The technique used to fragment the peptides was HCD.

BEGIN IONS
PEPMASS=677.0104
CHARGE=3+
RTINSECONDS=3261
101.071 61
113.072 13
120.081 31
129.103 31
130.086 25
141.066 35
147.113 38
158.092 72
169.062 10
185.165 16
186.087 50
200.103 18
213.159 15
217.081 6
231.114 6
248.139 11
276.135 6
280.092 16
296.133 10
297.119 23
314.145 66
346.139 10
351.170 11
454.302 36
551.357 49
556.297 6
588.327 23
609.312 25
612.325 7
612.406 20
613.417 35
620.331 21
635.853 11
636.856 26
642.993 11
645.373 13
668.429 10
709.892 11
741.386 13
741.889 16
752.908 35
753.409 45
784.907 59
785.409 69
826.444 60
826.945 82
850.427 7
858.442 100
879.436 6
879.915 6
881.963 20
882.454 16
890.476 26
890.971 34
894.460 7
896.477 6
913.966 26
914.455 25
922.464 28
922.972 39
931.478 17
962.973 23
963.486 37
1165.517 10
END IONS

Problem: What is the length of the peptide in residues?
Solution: Residue count: 17.

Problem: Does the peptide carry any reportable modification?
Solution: Yes, it has oxidation on M9.

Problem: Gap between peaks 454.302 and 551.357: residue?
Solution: Subtraction gives 97.055, which matches the residue mass of proline (P) (97.053).

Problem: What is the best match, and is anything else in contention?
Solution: NAQFSEIQM(ox)ERQPPPLK
Posterior probability: 99%

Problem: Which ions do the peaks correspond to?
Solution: 147.113: y1+; 454.302: y4+; 551.357: y5+; 556.297: y9++; 620.331: y10++; 741.386: y12++; 784.907: y13++; 858.442: y14++; 922.464: y15++; 186.087: b2+; 314.145: b3+; 129.103: y1-H2O+; 130.086: y1-NH3+; 588.327: y10-CH4SO++; 752.908: y13-CH4SO++; 826.444: y14-CH4SO++; 890.476: y15-CH4SO++; 913.966: y15-NH3++; 169.062: b2-NH3+; 296.133: b3-H2O+; 297.119: b3-NH3+; 158.092: a2+; 101.071: immonium Q; 120.081: immonium F; 741.889: y12++ M+1; 753.409: y13-CH4SO++ M+1; 785.409: y13++ M+1; 826.945: y14-CH4SO++ M+1; 890.971: y15-CH4SO++ M+1; 922.972: y15++ M+1

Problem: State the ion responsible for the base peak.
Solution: m/z: 858.442 | Ion: y14++ | Description: the last 14 residues (FSEIQMERQPPPLK), charge 2+

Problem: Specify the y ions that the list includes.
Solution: y1, y4, y5, y9, y10, y12, y13, y14 and y15.